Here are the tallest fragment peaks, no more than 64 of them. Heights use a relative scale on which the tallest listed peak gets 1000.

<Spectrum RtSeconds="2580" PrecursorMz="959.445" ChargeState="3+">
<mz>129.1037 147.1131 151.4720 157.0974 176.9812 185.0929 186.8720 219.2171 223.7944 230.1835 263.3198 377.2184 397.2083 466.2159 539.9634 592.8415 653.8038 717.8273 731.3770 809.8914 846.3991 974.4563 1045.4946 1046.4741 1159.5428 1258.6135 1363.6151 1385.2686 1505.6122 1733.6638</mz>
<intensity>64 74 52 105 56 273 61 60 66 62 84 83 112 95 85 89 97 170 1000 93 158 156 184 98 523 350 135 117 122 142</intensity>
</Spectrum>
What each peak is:
| m/z | ion |
|---|---|
| 731.3770 | y7+ |
| 1159.5428 | y11+ |
| 1258.6135 | y12+ |
| 185.0929 | b2+ |
| 1045.4946 | y10+ |
| 846.3991 | y8+ |
| 974.4563 | y9+ |
| 397.2083 | int(PGLE) |
| 157.0974 | a2+ |
| 809.8914 | b17++ |
| 377.2184 | y3+ |
| 147.1131 | y1+ |
| 129.1037 | y1-H2O+ |
Top hit: PSPGLELSGDHASNQGAVNAQDPEGAVMK
Estimated confidence: highly likely, 90%
Formula: C119H190N36O45S
Monoisotopic mass: 2875.3406 Da
Backbone bonds with an ion: 9 of 28
Residues whose order the peaks leave open: P1-S2, P3-A17, P23-A26, V27-M28

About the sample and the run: The sample was sourced from Homo sapiens. Ion dissociation was performed by HCD.